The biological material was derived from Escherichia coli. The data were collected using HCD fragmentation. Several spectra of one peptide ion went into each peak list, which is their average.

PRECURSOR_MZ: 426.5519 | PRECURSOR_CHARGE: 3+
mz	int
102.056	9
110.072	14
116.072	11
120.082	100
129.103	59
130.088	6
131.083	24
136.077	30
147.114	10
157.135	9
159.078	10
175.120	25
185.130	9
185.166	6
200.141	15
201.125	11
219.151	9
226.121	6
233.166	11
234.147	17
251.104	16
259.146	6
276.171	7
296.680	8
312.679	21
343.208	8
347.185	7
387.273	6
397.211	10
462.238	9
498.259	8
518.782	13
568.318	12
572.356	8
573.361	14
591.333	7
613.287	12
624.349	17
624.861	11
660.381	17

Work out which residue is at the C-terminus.
Lysine (K)

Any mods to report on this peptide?
The answer is no.

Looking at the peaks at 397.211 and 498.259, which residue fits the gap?
The gap equals 101.048 and corresponds to threonine (T), which has a residue mass of 101.048.

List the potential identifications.
FKELFDTYSK
Estimated probability: 99%

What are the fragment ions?
147.11 is y1, 234.15 is y2, 397.21 is y3, 498.26 is y4, 613.29 is y5, 276.17 is b2, 129.10 is y1-H2O, 130.09 is y1-NH3, 259.15 is b2-NH3, 102.06 is immonium E, 120.08 is immonium F, 136.08 is immonium Y

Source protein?
UPF0313 protein YgiQ (ygiQ, Q46861), residues 546 to 555.

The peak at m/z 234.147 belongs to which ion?
The signal at m/z 234.147 is annotated y2: the last 2 residues (SK), charge 1+.